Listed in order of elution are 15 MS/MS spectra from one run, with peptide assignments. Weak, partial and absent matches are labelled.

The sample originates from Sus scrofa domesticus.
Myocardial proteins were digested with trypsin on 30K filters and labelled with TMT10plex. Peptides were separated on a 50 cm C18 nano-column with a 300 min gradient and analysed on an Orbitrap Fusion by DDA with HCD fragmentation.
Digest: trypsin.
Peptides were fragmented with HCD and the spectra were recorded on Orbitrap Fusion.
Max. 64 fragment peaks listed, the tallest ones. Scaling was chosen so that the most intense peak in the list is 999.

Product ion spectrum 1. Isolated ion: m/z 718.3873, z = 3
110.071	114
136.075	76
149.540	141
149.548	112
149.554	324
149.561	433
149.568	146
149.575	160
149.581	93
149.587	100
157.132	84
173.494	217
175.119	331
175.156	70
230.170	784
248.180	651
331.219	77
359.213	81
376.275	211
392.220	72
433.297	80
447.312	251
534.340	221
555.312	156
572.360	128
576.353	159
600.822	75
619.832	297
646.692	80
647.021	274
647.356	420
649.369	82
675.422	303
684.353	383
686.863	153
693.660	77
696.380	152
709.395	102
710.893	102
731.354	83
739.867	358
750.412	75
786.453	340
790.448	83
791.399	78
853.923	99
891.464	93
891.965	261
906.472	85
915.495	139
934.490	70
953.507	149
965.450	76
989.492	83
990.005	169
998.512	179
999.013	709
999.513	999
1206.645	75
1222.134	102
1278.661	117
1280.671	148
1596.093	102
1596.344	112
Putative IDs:
1) VDK[TMT6plex]VDEERYDVEAK[TMT6plex] | confident
Monoisotopic mass: 2152.1418 Da
Matched intensity: 39%
Bond coverage: 11 of 13
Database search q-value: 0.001
Source protein: Troponin I, cardiac muscle (TNNI3, A0A8D1N9E9)
Protein positions: 167-180
Assignments: 376.275 y1+ | 447.312 y2+ | 576.353 y3+ | 675.422 y4+ | 790.448 y5+ | 953.507 y6+ | 555.312 y7++ | 619.832 y8++ | 684.353 y9++ | 791.399 y11++ | 647.021 y12+++ | 572.360 b3+ | 786.453 b5+ | 915.495 b6+ | 600.822 b8++ | 739.867 b10++ | 853.923 b12++ | 731.354 b10-NH3++ | 136.075 Imm-Y | 230.170 cleaved tag | 647.356 y12+++ iso1

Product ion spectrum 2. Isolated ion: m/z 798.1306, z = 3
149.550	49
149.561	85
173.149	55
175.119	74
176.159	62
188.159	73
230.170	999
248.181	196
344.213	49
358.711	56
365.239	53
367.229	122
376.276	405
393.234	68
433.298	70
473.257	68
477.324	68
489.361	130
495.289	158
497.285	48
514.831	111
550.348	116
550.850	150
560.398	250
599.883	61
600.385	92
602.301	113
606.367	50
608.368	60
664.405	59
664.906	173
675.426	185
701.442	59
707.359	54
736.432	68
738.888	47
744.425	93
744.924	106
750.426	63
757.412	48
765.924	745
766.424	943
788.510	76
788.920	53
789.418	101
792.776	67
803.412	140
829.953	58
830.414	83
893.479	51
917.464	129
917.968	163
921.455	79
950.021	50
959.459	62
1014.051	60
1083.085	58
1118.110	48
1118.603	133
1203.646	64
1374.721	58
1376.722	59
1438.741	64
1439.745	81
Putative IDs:
1) [TMT6plex]-K[TMT6plex]EQLAAVEVTEQETK[TMT6plex] with an M+2 precursor | probable
Monoisotopic mass: 2389.3673 Da
Matched intensity: 29%
Bond coverage: 7 of 14
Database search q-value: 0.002
Assignments: 376.276 y1+ | 477.324 y2+ | 606.367 y3+ | 514.831 b5++ | 550.348 b6++ | 599.883 b7++ | 664.405 b8++ | 358.711 y4-H2O++ | 893.479 y14-H2O++ | 230.170 cleaved tag | 550.850 b6++ iso1 | 600.385 b7++ iso1 | 664.906 b8++ iso1

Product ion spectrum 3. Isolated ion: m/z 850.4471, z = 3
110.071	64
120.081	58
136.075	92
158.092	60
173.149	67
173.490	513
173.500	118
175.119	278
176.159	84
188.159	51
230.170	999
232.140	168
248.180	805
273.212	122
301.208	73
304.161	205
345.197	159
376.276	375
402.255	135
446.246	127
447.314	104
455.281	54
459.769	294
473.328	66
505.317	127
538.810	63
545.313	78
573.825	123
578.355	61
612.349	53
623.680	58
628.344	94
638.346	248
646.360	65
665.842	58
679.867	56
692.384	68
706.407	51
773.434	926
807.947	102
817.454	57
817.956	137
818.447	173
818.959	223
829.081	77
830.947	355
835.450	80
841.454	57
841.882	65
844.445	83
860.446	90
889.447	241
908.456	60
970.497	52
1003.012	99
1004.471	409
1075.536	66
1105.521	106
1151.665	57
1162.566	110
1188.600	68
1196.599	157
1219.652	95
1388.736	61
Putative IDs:
1) [TMT6plex]-DTVTQDN[Deamidated]GIRPSSLEQMAK[TMT6plex] | confident
Monoisotopic mass: 2548.3209 Da
Matched intensity: 44%
Bond coverage: 12 of 18
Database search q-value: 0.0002
Source protein: Trifunctional enzyme subunit beta, mitochondrial (HADHB, A0A8D1ME30)
Protein positions: 310-328
Assignments: 376.276 y1+ | 447.314 y2+ | 578.355 y3+ | 706.407 y4+ | 835.450 y5+ | 1219.652 y9+ | 773.434 y12++ | 830.947 y13++ | 1003.012 y16++ | 345.197 b1+ | 446.246 b2+ | 545.313 b3+ | 646.360 b4+ | 889.447 b6+ | 1004.471 b7+ | 665.842 b10++ | 679.867 y10-NH3++ | 628.344 b4-H2O+ | 844.445 prec-H2O+++ | 230.170 cleaved tag

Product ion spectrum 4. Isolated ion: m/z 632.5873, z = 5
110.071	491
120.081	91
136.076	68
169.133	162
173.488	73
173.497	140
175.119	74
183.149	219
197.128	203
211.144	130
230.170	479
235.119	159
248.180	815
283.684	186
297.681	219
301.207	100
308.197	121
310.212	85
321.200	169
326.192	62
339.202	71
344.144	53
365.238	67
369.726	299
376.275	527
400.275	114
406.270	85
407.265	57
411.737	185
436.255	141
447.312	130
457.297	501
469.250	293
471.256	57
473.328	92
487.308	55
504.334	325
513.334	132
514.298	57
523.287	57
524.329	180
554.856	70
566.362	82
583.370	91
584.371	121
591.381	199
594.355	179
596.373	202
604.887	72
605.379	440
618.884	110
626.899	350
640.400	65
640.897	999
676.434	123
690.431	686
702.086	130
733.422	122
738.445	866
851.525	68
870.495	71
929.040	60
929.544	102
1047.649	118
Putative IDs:
1) SK[TMT6plex]RPIPISTAVPPIQSPLPVIPHQK[TMT6plex] | confident
Monoisotopic mass: 3157.9109 Da
Matched intensity: 59%
Bond coverage: 11 of 24
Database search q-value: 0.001
Assignments: 376.275 y1+ | 504.334 y2+ | 321.200 y3++ | 738.445 y4+ | 369.726 y4++ | 851.525 y5+ | 1047.649 y7+ | 524.329 y7++ | 406.270 b5++ | 554.856 b8++ | 605.379 b9++ | 640.897 b10++ | 690.431 b11++ | 487.308 y2-NH3+ | 584.371 b3-NH3+ | 596.373 b9-H2O++ | 169.133 int(VP-CO) | 183.149 int(PI-CO) | 197.128 int(VP) | 211.144 int(PI) | 235.119 int(PH) | 308.197 int(PIP) | 310.212 int(LPV) | 339.202 int(PIQ) | 407.265 int(VPPI) | 436.255 int(PPIQ) | 523.287 int(PPIQS) | 110.071 Imm-H | 230.170 cleaved tag

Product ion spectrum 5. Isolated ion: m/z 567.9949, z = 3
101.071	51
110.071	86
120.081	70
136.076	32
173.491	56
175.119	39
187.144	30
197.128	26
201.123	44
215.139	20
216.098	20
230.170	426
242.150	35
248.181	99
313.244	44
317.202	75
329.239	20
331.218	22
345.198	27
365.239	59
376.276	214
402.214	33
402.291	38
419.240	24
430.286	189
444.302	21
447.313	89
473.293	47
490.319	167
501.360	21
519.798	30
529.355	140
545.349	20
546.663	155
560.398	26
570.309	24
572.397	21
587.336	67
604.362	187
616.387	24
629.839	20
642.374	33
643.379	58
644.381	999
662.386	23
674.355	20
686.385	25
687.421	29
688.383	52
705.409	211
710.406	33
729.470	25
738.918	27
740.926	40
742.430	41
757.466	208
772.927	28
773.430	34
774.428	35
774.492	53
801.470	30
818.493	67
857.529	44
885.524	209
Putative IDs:
1) [TMT6plex]-VTRAQ[Deamidated]IEETLRR | unlikely
2) [TMT6plex]-PSWRGTTGRLSVR | unlikely
More than one peptide fits the precursor and some of the fragments.
Assignments (best match): 175.119 y1+ | 331.218 y2+ | 444.302 y3+ | 545.349 y4+ | 329.239 b1+ | 430.286 b2+ | 629.839 b9++ | 686.385 b10++ | 570.309 b8-H2O++ | 402.291 a2+ | 230.170 cleaved tag

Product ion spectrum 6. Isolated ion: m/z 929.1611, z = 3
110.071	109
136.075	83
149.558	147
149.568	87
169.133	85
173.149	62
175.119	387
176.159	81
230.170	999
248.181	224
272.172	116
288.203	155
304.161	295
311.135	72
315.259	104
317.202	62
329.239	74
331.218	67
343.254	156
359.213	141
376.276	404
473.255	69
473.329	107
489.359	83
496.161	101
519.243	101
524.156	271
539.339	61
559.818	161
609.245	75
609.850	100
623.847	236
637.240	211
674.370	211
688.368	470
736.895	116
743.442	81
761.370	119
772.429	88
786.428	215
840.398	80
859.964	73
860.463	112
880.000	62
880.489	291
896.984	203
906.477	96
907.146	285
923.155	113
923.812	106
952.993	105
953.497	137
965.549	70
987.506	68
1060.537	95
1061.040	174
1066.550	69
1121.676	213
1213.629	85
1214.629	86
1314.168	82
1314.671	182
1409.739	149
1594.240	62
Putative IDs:
1) [TMT6plex]-EC[Carbamidomethyl]LEK[TMT6plex]QEPVFADTNIYTLR with an M+1 precursor | confident
Monoisotopic mass: 2783.4570 Da
Matched intensity: 48%
Bond coverage: 13 of 18
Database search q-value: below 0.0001
Assignments: 175.119 y1+ | 288.203 y2+ | 880.489 y7+ | 1066.550 y9+ | 1213.629 y10+ | 1409.739 y12+ | 359.213 b1+ | 519.243 b2+ | 761.370 b4+ | 559.818 b5++ | 623.847 b6++ | 688.368 b7++ | 736.895 b8++ | 786.428 b9++ | 859.964 b10++ | 952.993 b12++ | 1060.537 b14++ | 331.218 a1+ | 923.155 prec-NH3+++ | 136.075 Imm-Y | 230.170 cleaved tag | 860.463 b10++ iso1 | 953.497 b12++ iso1 | 1061.040 b14++ iso1 | 1214.629 y10+ iso1

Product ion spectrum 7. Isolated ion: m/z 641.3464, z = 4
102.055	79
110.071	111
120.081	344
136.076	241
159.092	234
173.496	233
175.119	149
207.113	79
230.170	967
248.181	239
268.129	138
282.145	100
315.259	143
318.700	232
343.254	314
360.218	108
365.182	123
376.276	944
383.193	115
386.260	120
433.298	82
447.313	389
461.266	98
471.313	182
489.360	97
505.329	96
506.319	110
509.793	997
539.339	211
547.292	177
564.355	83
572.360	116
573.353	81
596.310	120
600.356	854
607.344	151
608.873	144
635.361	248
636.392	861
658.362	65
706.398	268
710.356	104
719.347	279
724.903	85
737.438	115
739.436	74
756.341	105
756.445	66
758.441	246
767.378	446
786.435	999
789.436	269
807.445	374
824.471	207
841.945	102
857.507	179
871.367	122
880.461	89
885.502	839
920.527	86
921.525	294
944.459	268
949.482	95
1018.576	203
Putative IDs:
1) [TMT6plex]-ETSYGLSFFK[TMT6plex]PQPGNFER | possible
Assignments: 175.119 y1+ | 719.347 y6+ | 944.459 y8+ | 724.903 y10++ | 841.945 y12++ | 547.292 b3+ | 710.356 b4+ | 767.378 b5+ | 880.461 b6+ | 949.482 b7-H2O+ | 102.055 Imm-E | 120.081 Imm-F | 136.076 Imm-Y | 230.170 cleaved tag

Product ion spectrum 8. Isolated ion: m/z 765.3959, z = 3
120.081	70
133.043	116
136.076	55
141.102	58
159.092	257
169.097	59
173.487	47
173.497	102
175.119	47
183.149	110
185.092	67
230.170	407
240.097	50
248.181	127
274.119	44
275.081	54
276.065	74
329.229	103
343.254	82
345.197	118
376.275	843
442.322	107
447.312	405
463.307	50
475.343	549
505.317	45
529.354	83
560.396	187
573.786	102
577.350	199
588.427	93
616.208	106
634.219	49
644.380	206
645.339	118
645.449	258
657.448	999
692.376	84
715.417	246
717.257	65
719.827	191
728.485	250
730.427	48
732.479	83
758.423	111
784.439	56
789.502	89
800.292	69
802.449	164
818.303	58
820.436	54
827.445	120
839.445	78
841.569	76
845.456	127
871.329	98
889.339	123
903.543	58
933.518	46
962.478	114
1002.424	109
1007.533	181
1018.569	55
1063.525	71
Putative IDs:
1) [TMT6plex]-N[Deamidated]SVNLSWQQPAFDGGSK[TMT6plex] | probable
Monoisotopic mass: 2293.1745 Da
Matched intensity: 30%
Bond coverage: 10 of 16
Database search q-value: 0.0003
Assignments: 376.275 y1+ | 463.307 y2+ | 577.350 y4+ | 692.376 y5+ | 839.445 y6+ | 1007.533 y8+ | 345.197 b1+ | 645.339 b4+ | 758.423 b5+ | 845.456 b6+ | 827.445 b6-H2O+ | 730.427 a5+ | 120.081 Imm-F | 159.092 Imm-W | 230.170 cleaved tag

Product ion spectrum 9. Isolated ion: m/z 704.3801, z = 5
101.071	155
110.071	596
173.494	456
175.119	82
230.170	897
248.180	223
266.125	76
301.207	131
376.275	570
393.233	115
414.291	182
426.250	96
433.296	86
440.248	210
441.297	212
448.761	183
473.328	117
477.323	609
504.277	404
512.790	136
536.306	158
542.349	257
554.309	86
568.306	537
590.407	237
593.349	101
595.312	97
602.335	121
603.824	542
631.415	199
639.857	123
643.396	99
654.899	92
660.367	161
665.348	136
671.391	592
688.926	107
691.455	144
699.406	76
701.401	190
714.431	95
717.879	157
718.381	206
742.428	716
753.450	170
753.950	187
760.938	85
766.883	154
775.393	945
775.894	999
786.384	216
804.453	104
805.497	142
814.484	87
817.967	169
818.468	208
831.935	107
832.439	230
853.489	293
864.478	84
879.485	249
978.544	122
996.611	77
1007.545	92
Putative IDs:
1) [TMT6plex]-ALQEAHQQALDDLQAEEDK[TMT6plex]VNTLTK[TMT6plex] plus a sodium ion in place of a proton (+21.982 Da), site not determined | probable
Assignments: 376.275 y1+ | 477.323 y2+ | 590.407 y3+ | 691.455 y4+ | 805.497 y5+ | 631.415 y7++ | 688.926 y8++ | 753.450 y9++ | 817.967 y10++ | 853.489 y11++ | 301.207 b1+ | 414.291 b2+ | 542.349 b3+ | 671.391 b4+ | 742.428 b5+ | 879.485 b6+ | 440.248 b6++ | 1007.545 b7+ | 504.277 b7++ | 568.306 b8++ | 603.824 b9++ | 660.367 b10++ | 717.879 b11++ | 786.384 b12++ | 595.312 b9-NH3++ | 643.396 a4+ | 714.431 a5+ | 266.125 int(HQ) | 602.335 int(EDK[TMT6plex]) | 701.401 int(EDK[TMT6plex]V) | 101.071 Imm-Q | 110.071 Imm-H | 230.170 cleaved tag | 718.381 b11++ iso1 | 753.950 y9++ iso1 | 818.468 y10++ iso1

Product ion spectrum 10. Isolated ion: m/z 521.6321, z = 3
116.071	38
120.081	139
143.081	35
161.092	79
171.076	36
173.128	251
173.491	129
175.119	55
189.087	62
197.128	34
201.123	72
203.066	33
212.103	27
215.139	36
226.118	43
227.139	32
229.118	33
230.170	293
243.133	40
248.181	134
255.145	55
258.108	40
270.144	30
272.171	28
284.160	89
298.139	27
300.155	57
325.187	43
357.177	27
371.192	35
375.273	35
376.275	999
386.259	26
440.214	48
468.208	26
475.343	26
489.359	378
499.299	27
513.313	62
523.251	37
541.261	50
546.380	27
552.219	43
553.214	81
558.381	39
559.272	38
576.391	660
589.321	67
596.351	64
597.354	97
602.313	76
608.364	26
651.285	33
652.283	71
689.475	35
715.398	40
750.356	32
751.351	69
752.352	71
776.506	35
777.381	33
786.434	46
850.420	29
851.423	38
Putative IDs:
1) TSLEGALDSLSLK[TMT6plex] | confident
Monoisotopic mass: 1561.8766 Da
Matched intensity: 62%
Bond coverage: 7 of 12
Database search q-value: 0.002
Assignments: 376.275 y1+ | 489.359 y2+ | 576.391 y3+ | 689.475 y4+ | 776.506 y5+ | 189.087 b2+ | 559.272 b6+ | 558.381 y3-H2O+ | 171.076 b2-H2O+ | 284.160 b3-H2O+ | 541.261 b6-H2O+ | 161.092 a2+ | 173.128 int(SL-CO) | 201.123 int(SL) | 203.066 int(DS) | 215.139 int(LE-CO) | 229.118 int(LD) | 243.133 int(LE) | 258.108 int(EGA) | 300.155 int(LEG) | 357.177 int(GALD) | 371.192 int(LEGA) | 230.170 cleaved tag

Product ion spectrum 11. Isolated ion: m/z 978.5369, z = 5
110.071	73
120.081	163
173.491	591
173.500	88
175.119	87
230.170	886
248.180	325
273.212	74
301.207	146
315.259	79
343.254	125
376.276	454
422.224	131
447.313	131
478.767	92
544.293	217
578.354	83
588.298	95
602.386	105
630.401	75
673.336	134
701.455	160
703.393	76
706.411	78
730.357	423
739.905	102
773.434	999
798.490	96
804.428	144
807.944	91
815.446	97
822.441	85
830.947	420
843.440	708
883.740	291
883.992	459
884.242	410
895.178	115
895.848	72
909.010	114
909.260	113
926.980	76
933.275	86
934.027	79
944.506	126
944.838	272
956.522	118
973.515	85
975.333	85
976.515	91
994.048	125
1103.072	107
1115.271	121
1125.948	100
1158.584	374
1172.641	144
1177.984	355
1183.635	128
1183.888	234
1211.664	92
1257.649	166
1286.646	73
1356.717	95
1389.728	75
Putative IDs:
1) [TMT6plex]-AQDEGLLSDVVPFK[TMT6plex]VPGK[TMT6plex]DTVTQDN[Deamidated]GIRPSSLEQMAK[TMT6plex] with an M+1 precursor | probable
Monoisotopic mass: 4886.6511 Da
Matched intensity: 57%
Bond coverage: 17 of 36
Source protein: Trifunctional enzyme subunit beta, mitochondrial (HADHB, A0A8D1ME30)
Protein positions: 292-328
Assignments: 376.276 y1+ | 447.313 y2+ | 578.354 y3+ | 706.411 y4+ | 773.434 y12++ | 830.947 y13++ | 1103.072 y18++ | 944.506 y22+++ | 1177.984 y26+++ | 301.207 b1+ | 544.293 b3+ | 673.336 b4+ | 730.357 b5+ | 843.440 b6+ | 956.522 b7+ | 1158.584 b9+ | 1257.649 b10+ | 1356.717 b11+ | 895.178 b19+++ | 822.441 y13-NH3++ | 273.212 a1+ | 815.446 a6+ | 602.386 int(PFK[TMT6plex]) | 701.455 int(VPFK[TMT6plex]) | 120.081 Imm-F | 230.170 cleaved tag | 944.838 y22+++ iso1

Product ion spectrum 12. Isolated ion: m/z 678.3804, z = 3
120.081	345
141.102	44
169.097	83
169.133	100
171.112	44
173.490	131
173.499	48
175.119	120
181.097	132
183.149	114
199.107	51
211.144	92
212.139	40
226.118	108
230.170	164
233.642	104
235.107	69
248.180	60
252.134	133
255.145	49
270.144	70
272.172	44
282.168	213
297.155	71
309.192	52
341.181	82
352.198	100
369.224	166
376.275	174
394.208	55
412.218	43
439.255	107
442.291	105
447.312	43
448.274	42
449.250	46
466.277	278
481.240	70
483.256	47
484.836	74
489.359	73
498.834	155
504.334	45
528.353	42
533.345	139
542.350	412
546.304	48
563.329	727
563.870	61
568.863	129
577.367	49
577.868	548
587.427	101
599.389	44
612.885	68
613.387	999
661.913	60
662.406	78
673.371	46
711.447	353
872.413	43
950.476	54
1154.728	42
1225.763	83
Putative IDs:
1) [TMT6plex]-AAK[TMT6plex]SPPAGWNHSPPR with an M+2 precursor | unlikely
2) [TMT6plex]-AFLQ[Deamidated]GGQEASDIALLLR with an M+1 precursor | unlikely
3) [TMT6plex]-AFLQGGQ[Deamidated]EASDIALLLR with an M+1 precursor | unlikely
Assignments (best match): 175.119 y1+ | 272.172 y2+ | 369.224 y3+ | 255.145 y2-NH3+ | 352.198 y3-NH3+ | 230.170 cleaved tag

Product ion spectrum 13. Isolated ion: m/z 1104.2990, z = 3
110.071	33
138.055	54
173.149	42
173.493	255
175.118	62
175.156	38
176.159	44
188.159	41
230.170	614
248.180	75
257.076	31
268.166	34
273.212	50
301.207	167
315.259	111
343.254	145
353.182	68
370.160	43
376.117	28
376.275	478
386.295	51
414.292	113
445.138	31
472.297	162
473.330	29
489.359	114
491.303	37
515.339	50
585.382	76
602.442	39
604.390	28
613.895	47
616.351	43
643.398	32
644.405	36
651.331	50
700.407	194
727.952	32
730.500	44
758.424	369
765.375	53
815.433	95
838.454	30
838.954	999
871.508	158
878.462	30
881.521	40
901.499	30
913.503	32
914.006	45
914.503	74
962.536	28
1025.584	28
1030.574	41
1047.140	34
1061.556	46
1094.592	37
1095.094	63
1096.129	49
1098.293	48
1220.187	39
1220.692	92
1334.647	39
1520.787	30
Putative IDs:
1) [TMT6plex]-AITQDLPGLLGSLGLGK[TMT6plex]NPGALNC[Carbamidomethyl]DK[TMT6plex] with an M+1 precursor | confident
Monoisotopic mass: 3308.8735 Da
Matched intensity: 42%
Bond coverage: 14 of 25
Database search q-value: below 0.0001
Assignments: 376.275 y1+ | 491.303 y2+ | 651.331 y3+ | 765.375 y4+ | 878.462 y5+ | 901.499 y13++ | 1220.187 y20++ | 301.207 b1+ | 414.292 b2+ | 515.339 b3+ | 643.398 b4+ | 758.424 b5+ | 871.508 b6+ | 1025.584 b8+ | 1047.140 b17++ | 273.212 a1+ | 386.295 a2+ | 1098.293 prec-NH3+++ | 268.166 int(LPG) | 230.170 cleaved tag | 644.405 b4+ iso1 | 1220.692 y20++ iso1

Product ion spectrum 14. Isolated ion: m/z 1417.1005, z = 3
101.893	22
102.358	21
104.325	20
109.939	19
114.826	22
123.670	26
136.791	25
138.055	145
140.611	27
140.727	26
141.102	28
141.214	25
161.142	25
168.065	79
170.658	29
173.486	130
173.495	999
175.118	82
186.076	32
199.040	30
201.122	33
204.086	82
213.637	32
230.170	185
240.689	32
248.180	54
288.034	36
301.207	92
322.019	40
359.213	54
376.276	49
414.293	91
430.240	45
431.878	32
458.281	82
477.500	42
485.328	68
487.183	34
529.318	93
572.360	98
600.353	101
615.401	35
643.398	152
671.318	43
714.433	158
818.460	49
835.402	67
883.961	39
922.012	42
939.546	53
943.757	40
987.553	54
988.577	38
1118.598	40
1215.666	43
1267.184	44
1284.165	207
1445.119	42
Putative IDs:
1) [TMT6plex]-ALASAAPAGVPLQPQDLEFTRLPN[Deamidated]GLVIASLENYAPASR with an M+1 precursor | possible
2) [TMT6plex]-ALASAAPAGVPLQPQDLEFTRLPNGLVIASLEN[Deamidated]YAPASR with an M+1 precursor | unlikely
Assignments (best match): 175.118 y1+ | 430.240 y4+ | 301.207 b1+ | 414.293 b2+ | 485.328 b3+ | 572.360 b4+ | 643.398 b5+ | 714.433 b6+ | 939.546 b9+ | 615.401 a5+ | 230.170 cleaved tag

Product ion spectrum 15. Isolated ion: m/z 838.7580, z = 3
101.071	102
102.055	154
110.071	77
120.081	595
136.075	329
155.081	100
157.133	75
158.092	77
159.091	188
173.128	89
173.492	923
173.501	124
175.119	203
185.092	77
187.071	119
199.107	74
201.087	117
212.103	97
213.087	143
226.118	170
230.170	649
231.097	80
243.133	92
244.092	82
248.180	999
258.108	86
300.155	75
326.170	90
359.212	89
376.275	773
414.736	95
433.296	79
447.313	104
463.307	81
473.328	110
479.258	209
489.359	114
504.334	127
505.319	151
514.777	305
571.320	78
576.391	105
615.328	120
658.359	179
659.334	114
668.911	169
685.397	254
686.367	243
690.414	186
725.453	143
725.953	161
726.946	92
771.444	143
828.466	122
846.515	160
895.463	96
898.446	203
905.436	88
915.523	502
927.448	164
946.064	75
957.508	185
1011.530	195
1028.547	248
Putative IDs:
1) [TMT6plex]-DAGWYTVSAVNEAGVITC[Carbamidomethyl]NTR with an M+1 precursor | possible
2) [TMT6plex]-TDTLQEVQLTVQRDGEC[Carbamidomethyl]HR | unlikely
More than one peptide fits the precursor and some of the fragments.
Assignments (best match): 175.119 y1+ | 659.334 b4+ | 158.092 y1-NH3+ | 905.436 b6-H2O+ | 102.055 Imm-E | 136.075 Imm-Y | 159.091 Imm-W | 230.170 cleaved tag